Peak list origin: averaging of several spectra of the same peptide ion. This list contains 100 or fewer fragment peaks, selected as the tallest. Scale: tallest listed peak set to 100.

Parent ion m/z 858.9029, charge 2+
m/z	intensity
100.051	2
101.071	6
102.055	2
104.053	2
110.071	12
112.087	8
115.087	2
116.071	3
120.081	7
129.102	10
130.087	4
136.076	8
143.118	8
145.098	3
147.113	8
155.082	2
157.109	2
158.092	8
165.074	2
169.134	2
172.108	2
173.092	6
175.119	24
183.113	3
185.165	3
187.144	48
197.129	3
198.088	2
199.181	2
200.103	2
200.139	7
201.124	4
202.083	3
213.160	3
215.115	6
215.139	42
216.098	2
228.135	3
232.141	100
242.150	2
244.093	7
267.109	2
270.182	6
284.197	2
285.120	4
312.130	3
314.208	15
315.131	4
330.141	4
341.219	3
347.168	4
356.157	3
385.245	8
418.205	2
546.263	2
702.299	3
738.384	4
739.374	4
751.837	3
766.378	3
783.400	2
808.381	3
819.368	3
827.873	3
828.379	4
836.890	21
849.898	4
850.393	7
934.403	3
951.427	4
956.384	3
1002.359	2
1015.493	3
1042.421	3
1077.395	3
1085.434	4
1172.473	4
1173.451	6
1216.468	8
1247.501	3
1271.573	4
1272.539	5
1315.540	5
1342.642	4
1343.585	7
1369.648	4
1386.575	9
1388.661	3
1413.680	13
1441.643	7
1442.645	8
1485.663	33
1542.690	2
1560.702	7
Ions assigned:
175.119 y1 +R
232.141 y2 +G
347.168 y3 +D
418.205 y4 +A
546.263 y5 +Q
951.427 y8 +NYQ
702.299 y12²⁺
751.837 y13²⁺ +V
808.381 y14²⁺ +L
215.139 b2 +TL
314.208 b3 +V
385.245 b4 +A
766.378 b7 +VME[+21.9819]
1485.663 b13
1542.690 b14 +G
157.109 y1-H2O
158.092 y1-NH3
215.115 y2-NH3
330.141 y3-NH3
819.368 y7-H2O
934.403 y8-NH3
1085.434 y9-NH3
1216.468 y10-NH3
1315.540 y11-NH3
1386.575 y12-NH3
197.129 b2-H2O
187.144 a2
738.384 a7
849.898 p-H2O²⁺
850.393 p-NH3²⁺
172.108 int(QA-CO)
185.165 int(LV-CO)
200.103 int(QA)
213.160 int(LV)
244.093 int(ADG)
270.182 int(VAV)
284.197 int(LVA)
315.131 int(QAD)
101.071 Q immonium
104.053 M immonium
112.087 R-NH3 immonium
136.076 Y immonium
Top candidate: TLVAVMENYQQADGR and a sodium ion in place of a proton (+21.982 Da), position not fixed by the fragments, probability 99%

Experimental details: The biological material was derived from Escherichia coli. Tandem mass spectra were obtained by HCD.